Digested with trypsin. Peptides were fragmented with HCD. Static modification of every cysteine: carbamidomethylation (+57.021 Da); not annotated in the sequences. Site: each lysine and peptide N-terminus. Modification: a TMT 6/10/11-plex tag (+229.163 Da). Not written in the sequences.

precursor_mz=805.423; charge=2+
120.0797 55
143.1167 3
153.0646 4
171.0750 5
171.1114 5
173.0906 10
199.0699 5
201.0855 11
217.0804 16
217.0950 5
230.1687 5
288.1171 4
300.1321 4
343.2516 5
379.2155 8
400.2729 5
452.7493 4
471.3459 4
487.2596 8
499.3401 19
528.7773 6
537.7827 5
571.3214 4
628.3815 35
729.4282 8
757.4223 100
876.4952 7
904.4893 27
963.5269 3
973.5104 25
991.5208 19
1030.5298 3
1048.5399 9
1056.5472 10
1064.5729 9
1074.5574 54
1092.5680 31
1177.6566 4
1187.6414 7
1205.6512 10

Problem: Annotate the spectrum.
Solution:
757.4223 b5
120.0797 imm. F
1074.5574 b8-H2O
628.3815 b4
1092.5680 b8
904.4893 b6
973.5104 b7-H2O
991.5208 b7
499.3401 b3
217.0804 y2-H2O
201.0855 int(AE)
173.0906 int(AE-CO)
1205.6512 b9
1064.5729 a8
729.4282 a5
1187.6414 b9-H2O
876.4952 a6
343.2516 b1
400.2729 b2
171.1114 int(VA)
230.1687 cleaved tag
1177.6566 a9
288.1171 y3-H2O
471.3459 a3
963.5269 a7
143.1167 int(VA-CO)

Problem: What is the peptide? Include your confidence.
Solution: IGVEEFSTLVAES
Chance of being right: 0.99
Other contenders: none found

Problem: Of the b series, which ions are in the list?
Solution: b1, b2, b3, b4, b5, b6, b7, b8 and b9.

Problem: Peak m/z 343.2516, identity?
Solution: The peak at m/z 343.2516 is b1: the first residue (I), charge 1+.